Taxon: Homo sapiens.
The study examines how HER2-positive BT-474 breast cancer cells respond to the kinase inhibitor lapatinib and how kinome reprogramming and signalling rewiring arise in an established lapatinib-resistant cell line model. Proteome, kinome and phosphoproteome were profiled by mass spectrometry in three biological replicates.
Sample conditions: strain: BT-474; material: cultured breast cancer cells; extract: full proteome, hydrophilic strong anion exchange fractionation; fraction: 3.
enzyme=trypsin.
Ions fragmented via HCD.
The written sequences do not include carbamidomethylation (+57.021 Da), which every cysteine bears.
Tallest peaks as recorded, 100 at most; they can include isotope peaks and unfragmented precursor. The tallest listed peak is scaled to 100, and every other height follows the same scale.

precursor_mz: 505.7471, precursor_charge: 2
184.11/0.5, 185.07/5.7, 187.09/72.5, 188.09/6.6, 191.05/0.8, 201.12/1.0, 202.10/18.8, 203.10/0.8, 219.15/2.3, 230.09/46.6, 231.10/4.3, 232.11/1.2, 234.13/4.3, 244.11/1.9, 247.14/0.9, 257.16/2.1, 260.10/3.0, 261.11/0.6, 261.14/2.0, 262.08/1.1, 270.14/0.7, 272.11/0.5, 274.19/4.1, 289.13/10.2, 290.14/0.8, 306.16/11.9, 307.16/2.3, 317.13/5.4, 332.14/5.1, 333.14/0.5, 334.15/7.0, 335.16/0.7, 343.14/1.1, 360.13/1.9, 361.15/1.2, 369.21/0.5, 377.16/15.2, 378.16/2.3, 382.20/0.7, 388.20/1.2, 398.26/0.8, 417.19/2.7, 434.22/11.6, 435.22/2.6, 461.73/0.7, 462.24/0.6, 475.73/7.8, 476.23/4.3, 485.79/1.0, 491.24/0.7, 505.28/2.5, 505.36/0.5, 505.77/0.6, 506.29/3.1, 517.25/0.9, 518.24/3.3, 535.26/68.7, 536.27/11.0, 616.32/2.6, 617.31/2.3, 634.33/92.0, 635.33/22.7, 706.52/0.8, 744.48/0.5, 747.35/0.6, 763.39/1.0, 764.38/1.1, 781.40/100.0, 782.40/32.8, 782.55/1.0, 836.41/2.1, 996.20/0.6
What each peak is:
- VT internal, 201.12
- a1, 202.10
- a1 iso1, 203.10
- FV-CO internal, 219.15
- b1, 230.09
- b1 iso1, 231.10
- FV internal, 247.14
- y2-NH3, 257.16
- TC internal, 262.08
- y2, 274.19
- VTC-H2O internal, 343.14
- VTC internal, 361.15
- b2, 377.16
- b2 iso1, 378.16
- y6-H2O^2, 382.20
- y3-NH3, 417.19
- y3, 434.22
- y3 iso1, 435.22
- y4-H2O, 517.25
- y4-NH3, 518.24
- y4, 535.26
- y4 iso1, 536.27
- y5-H2O, 616.32
- y5-NH3, 617.31
- y5, 634.33
- y5 iso1, 635.33
- y6-H2O, 763.39
- y6-NH3, 764.38
- y6, 781.40
- y6 iso1, 782.40
Call: (carb)-WFVTCVR - 0.99
Chemical formula: C46H67N13O11S; Calculated mass: 1009.4804 Da; Mass error: -0.7 ppm; Share of listed intensity explained: 72%; Protein: Valine--tRNA ligase (VARS1, P26640); Position in protein: 190-196; Organism: Homo sapiens